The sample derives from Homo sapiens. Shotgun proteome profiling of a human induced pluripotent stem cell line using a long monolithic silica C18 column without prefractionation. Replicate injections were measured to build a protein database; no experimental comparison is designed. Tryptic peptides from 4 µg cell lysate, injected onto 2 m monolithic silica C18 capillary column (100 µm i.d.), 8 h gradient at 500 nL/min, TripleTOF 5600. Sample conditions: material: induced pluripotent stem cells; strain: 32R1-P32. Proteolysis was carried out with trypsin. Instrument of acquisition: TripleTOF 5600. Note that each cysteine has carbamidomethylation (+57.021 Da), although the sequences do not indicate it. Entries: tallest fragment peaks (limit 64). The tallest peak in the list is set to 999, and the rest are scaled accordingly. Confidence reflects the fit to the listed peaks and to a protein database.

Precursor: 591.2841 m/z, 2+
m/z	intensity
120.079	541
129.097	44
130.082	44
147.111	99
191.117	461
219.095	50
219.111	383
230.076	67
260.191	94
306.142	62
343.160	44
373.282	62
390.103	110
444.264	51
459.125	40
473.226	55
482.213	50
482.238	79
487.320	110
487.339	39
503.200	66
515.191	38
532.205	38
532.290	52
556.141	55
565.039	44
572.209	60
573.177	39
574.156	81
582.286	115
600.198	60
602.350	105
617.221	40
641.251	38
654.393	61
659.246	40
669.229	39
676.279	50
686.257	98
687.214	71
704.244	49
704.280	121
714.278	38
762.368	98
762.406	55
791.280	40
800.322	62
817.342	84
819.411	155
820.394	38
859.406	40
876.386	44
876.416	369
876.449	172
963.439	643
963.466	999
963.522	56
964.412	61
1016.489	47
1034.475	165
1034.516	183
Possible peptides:
* FASGGCDNLIK (prob. 0.99)
Mods: only the fixed ones
Chemical formula: C50H80N14O17S
Calculated mass: 1180.5547 Da
Precursor error: -0.9 ppm
Taxon: Homo sapiens
Annotation: 120.079 is F immonium, 147.111 is y1+, 191.117 is a2+, 219.111 is b2+, 230.076 is DN internal, 260.191 is y2+, 306.142 is b3+, 343.160 is DNL internal, 373.282 is y3+, 390.103 is CDN internal, 473.226 is y9-H2O++, 482.238 is y9++, 487.320 is y4+, 582.286 is p-H2O++, 602.350 is y5+, 762.368 is y6+, 791.280 is b8-H2O+, 819.411 is y7+, 859.406 is y8-NH3+, 876.416 is y8+, 963.466 is y9+, 1016.489 is y10-H2O+, 1034.475 is y10+